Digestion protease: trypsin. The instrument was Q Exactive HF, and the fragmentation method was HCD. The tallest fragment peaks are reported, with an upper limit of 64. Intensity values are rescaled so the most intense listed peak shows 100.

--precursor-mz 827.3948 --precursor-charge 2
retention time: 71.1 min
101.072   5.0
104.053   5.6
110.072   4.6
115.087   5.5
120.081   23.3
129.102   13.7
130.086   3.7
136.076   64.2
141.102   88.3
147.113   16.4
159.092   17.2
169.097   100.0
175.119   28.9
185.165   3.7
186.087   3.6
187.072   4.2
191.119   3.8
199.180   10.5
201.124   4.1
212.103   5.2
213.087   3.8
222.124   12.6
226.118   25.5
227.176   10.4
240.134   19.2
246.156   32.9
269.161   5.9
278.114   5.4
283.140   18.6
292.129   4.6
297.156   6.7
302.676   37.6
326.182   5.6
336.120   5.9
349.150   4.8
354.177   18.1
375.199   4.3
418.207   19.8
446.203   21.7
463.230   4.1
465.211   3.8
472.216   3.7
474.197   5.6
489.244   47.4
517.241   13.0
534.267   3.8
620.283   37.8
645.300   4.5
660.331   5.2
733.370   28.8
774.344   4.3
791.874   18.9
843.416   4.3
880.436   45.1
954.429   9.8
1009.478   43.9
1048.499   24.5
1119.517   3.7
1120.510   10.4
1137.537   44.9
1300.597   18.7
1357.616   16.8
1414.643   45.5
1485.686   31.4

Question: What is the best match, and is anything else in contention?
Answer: {"APAGGYQEFLMNEAR": "99%"}

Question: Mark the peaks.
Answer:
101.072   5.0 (imm Q)
104.053   5.6 (imm M)
110.072   4.6 (?)
115.087   5.5 (?)
120.081   23.3 (imm F)
129.102   13.7 (?)
130.086   3.7 (?)
136.076   64.2 (imm Y)
141.102   88.3 (a2)
147.113   16.4 (?)
159.092   17.2 (?)
169.097   100.0 (b2)
175.119   28.9 (y1)
185.165   3.7 (?)
186.087   3.6 (internal AGG)
187.072   4.2 (?)
191.119   3.8 (?)
199.180   10.5 (?)
201.124   4.1 (?)
212.103   5.2 (?)
213.087   3.8 (?)
222.124   12.6 (b3-H2O)
226.118   25.5 (internal PAG)
227.176   10.4 (?)
240.134   19.2 (b3)
246.156   32.9 (y2)
269.161   5.9 (a4)
278.114   5.4 (internal GGY)
283.140   18.6 (internal PAGG)
292.129   4.6 (internal YQ)
297.156   6.7 (b4)
302.676   37.6 (?)
326.182   5.6 (a5)
336.120   5.9 (?)
349.150   4.8 (internal GYQ)
354.177   18.1 (b5)
375.199   4.3 (y3)
418.207   19.8 (?)
446.203   21.7 (internal PAGGY)
463.230   4.1 (?)
465.211   3.8 (?)
472.216   3.7 (y4-NH3)
474.197   5.6 (?)
489.244   47.4 (y4)
517.241   13.0 (b6)
534.267   3.8 (?)
620.283   37.8 (y5)
645.300   4.5 (b7)
660.331   5.2 (?)
733.370   28.8 (y6)
774.344   4.3 (b8)
791.874   18.9 (y14 2+)
843.416   4.3 (?)
880.436   45.1 (y7)
954.429   9.8 (?)
1009.478   43.9 (y8)
1048.499   24.5 (?)
1119.517   3.7 (y9-H2O)
1120.510   10.4 (y9-NH3)
1137.537   44.9 (y9)
1300.597   18.7 (y10)
1357.616   16.8 (y11)
1414.643   45.5 (y12)
1485.686   31.4 (y13)

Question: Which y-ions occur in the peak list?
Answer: y1, y2, y3, y4, y5, y6, y7, y8, y9, y10, y11, y12, y13 and y14.

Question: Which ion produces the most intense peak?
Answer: The peak at m/z 169.097 belongs to b2, i.e. the first 2 residues (AP), charge 1+.

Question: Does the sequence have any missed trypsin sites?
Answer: Zero missed sites.